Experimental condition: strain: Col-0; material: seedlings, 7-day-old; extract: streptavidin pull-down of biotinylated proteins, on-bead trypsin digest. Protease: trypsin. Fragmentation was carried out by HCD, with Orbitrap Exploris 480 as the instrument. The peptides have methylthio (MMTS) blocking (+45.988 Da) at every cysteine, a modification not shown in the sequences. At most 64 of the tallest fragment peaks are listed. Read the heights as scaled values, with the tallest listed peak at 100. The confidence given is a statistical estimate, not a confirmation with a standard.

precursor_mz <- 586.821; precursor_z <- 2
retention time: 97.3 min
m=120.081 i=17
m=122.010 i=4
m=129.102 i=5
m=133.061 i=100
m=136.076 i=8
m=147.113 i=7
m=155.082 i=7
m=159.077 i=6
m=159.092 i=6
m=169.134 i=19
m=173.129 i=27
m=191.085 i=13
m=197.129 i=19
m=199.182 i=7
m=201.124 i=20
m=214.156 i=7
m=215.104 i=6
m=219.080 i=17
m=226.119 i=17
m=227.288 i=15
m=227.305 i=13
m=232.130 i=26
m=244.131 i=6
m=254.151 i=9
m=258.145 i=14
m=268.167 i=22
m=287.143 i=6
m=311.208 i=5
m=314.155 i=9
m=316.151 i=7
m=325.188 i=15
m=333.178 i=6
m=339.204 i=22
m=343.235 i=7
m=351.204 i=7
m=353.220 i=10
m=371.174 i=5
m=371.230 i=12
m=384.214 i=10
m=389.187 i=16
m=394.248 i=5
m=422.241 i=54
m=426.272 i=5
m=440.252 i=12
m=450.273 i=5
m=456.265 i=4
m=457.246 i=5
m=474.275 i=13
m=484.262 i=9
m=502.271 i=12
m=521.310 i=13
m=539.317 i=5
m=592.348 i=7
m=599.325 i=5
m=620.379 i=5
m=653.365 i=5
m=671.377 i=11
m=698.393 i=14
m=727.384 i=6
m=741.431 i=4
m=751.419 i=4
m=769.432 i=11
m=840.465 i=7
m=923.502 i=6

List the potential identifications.
MSLGLPVAATVN (very high, 99%)

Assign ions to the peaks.
133.061 = y1; 191.085 = a2; 215.104 = y2-17; 219.080 = b2; 226.119 = int AAT-18; 232.130 = y2; 244.131 = int AAT; 258.145 = int SLG; 268.167 = int GLP; 314.155 = b3-18; 316.151 = y3-17; 333.178 = y3; 339.204 = int PVAA; 371.174 = b4-18; 371.230 = int SLGL; 389.187 = b4; 440.252 = int PVAAT; 457.246 = y5-18; 474.275 = a5; 484.262 = b5-18; 502.271 = b5; 539.317 = int PVAATV; 599.325 = b6; 653.365 = y7-18; 671.377 = y7; 698.393 = b7; 741.431 = a8; 751.419 = b8-18; 769.432 = b8; 840.465 = b9; 923.502 = b10-18

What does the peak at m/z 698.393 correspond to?
m/z 698.393 is assigned as b7, that is, the first 7 residues (MSLGLPV), charge 1+.

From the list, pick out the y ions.
y1, y2, y3 and y7.